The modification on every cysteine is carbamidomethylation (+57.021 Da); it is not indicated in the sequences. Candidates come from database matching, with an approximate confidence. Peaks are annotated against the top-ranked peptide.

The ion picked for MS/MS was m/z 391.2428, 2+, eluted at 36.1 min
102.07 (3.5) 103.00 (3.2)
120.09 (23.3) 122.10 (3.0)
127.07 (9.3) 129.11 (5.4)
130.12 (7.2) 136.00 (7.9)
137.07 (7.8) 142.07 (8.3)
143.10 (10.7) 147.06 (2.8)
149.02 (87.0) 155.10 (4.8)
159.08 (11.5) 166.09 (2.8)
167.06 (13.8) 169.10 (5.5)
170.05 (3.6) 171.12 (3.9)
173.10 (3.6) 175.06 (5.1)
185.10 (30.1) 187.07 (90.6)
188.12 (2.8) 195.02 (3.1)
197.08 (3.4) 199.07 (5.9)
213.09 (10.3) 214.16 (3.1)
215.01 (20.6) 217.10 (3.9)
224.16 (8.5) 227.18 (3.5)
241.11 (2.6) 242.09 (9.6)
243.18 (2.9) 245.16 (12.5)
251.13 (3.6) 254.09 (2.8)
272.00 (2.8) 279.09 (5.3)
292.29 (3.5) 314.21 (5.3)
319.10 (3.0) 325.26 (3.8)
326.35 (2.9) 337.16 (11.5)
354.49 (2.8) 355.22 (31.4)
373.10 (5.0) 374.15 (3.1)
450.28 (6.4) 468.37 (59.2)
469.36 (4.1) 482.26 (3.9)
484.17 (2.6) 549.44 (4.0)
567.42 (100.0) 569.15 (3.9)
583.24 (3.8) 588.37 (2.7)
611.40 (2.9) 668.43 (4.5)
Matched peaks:
| m/z | ion |
|---|---|
| 185.10 | y1 |
| 242.09 | y2 |
| 355.22 | y3 |
| 468.37 | y4 |
| 567.42 | y5 |
| 215.01 | b2 |
| 314.21 | b3 |
| 167.06 | y1-H2O |
| 224.16 | y2-H2O |
| 337.16 | y3-H2O |
| 197.08 | b2-H2O |
| 187.07 | a2 |
| 469.36 | y4 M+1 |
Proposed peptide: DVVILGR(+10) - firm, 99%
PTMs: a heavy SILAC label on R7
Precursor mass error: -2.9 ppm
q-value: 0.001
Measured neutral mass: 780.471 Da

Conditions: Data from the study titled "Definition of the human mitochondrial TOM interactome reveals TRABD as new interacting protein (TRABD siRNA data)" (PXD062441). organism=Homo sapiens. The enzyme used for digestion was trypsin. Peptides were fragmented with HCD and the spectra were recorded on Orbitrap Ascend. Fragments were measured at unit resolution, so match them within 0.5 m/z.